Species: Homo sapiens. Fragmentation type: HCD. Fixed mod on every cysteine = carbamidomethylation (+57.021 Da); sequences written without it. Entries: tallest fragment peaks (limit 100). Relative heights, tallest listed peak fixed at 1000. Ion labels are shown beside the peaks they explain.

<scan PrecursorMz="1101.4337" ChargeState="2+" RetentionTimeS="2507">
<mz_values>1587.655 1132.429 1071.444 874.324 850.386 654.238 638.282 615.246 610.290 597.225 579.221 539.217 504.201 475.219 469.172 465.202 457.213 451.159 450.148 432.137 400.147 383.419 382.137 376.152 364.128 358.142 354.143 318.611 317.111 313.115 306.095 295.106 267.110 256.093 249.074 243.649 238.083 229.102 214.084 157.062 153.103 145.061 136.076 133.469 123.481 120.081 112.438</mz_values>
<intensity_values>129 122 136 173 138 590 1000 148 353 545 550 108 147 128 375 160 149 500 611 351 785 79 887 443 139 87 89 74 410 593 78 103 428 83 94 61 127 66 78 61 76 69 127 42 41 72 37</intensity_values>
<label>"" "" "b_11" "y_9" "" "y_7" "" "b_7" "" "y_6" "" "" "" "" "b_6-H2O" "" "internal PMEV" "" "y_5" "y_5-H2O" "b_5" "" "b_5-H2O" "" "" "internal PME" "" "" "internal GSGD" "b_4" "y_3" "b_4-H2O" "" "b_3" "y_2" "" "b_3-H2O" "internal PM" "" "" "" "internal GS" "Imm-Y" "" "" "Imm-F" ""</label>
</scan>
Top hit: [Gln->pyro-Glu]-QGSGSSQPMEVQEGYGFGSGDD
Probability correct: 99%
Next best: none
Calculated monoisotopic mass: 2200.8491 Da | Precursor mass error: +1.7 ppm | Matched intensity: 57% | Protein: Transcription intermediary factor 1-beta (TRIM28, Q13263) | Precursor neutral mass: 2200.853 Da | Residues the ladder does not order: Q1-S3, S6-Q7, P8-V11, Q12-E13, G14-Y15, G18-S19